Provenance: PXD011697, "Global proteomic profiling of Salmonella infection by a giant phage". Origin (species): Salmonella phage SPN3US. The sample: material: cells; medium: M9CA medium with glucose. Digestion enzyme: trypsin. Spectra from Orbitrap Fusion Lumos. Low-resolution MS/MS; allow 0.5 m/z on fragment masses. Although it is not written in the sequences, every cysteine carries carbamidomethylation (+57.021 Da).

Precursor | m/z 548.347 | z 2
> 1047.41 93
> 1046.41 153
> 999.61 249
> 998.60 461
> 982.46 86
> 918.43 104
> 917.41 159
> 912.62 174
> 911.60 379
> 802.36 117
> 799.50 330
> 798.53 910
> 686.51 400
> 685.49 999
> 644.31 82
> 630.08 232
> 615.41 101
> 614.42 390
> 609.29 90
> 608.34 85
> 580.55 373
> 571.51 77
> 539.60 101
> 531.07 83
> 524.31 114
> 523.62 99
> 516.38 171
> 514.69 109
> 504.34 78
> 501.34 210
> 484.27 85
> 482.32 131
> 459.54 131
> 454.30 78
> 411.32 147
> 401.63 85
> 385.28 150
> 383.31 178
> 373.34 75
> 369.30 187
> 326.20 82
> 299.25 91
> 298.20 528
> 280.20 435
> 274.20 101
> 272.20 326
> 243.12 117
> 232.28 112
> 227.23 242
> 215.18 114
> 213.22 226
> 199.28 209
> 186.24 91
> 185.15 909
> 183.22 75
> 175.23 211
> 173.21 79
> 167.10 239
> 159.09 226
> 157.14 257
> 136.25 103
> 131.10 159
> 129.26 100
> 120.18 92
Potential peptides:
#1 PSIIALQVVR (confidence 99%)
Mods: none
Elemental formula: C50H90N14O13
Calculated monoisotopic mass: 1094.6812 Da
Intensity explained: 60%
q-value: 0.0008
Order not shown by the fragments: none
Fragment ions:
- y1, 175.23
- y2, 274.20
- y3, 373.34
- y4, 501.34
- y5, 614.42
- y6, 685.49
- y7, 798.53
- y8, 911.60
- y9, 998.60
- b2, 185.15
- b3, 298.20
- b4, 411.32
- b5, 482.32
- y4-NH3, 484.27
- b2-H2O, 167.10
- b3-H2O, 280.20
- a4, 383.31
- a5, 454.30
- a2 or y1-H2O, 157.14
- p-H2O^2+, 539.60
- y5 M+1, 615.41
- y6 M+1, 686.51
- y7 M+1, 799.50
- y8 M+1, 912.62
- y9 M+1, 999.61